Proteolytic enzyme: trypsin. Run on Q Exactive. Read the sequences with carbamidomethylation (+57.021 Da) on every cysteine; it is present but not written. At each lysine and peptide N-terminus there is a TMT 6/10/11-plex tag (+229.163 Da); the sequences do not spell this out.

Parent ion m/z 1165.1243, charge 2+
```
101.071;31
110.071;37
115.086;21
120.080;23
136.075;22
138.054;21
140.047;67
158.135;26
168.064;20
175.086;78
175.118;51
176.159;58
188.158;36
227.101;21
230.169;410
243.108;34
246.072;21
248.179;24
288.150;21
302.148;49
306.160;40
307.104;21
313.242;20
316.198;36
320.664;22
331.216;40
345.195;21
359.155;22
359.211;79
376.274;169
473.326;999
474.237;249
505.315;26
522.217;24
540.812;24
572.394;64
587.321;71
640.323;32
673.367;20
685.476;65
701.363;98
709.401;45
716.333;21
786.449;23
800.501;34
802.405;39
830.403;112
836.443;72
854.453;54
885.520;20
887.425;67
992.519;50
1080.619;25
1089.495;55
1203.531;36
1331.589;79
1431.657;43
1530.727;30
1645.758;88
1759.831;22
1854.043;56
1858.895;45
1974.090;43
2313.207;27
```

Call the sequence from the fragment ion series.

The precursor is at m/z 1165.1243, its charge is 2+, and its neutral mass is 2328.234 Da.

y series from the C-terminal end, starting value H2O + H+ (19.018):
y1 376.274: +357.256 = K(+229.16)
y2 473.326: +97.052 = P
y3 572.394: +99.068 = V
y4 685.476: +113.082 = L/I
y5 800.501: +115.025 = D
Going from the last y ion to the whole peptide (MH+): 1528.74 = an open gap

Beginning at a proton (1.007), read the b ions from the N-terminus:
b1 359.211: +358.204 = E with the terminal +229.16
b2 474.237: +115.026 = D
b3 587.321: +113.084 = L/I
b4 701.363: +114.042 = N
b5 830.403: +129.040 = E
b6 887.425: +57.022 = G
b? 1089.495: +202.070 = a gap consistent with A + M, or D + S
b? 1203.531: +114.036 = N
b? 1331.589: +128.058 = Q

Given the precursor mass, the b ion at 1331.589 and the y ion at 800.501 break bonds that are 198.16 apart: an open gap

These steps get as far as EDLNEG(202.070 Da)NQ(198.16 Da)DLVPK, leaving the gaps open. L = Leu or Ile.

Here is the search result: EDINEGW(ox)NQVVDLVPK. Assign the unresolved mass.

The gap of 202.070 is W(ox), calculated 202.074.
The gap of 198.16 is VV, calculated 198.137.
Calculated mass 2328.237 Da; observed 2328.234 Da.

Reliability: 0.90
Fragment ions: 376.274 -> y1; 473.326 -> y2; 572.394 -> y3; 685.476 -> y4; 800.501 -> y5; 359.211 -> b1; 474.237 -> b2; 587.321 -> b3; 701.363 -> b4; 830.403 -> b5; 887.425 -> b6; 1089.495 -> b7; 1203.531 -> b8; 1331.589 -> b9; 331.216 -> a1; 673.367 -> a4; 802.405 -> a5; 243.108 -> NQ internal; 101.071 -> immonium Q; 230.169 -> cleaved tag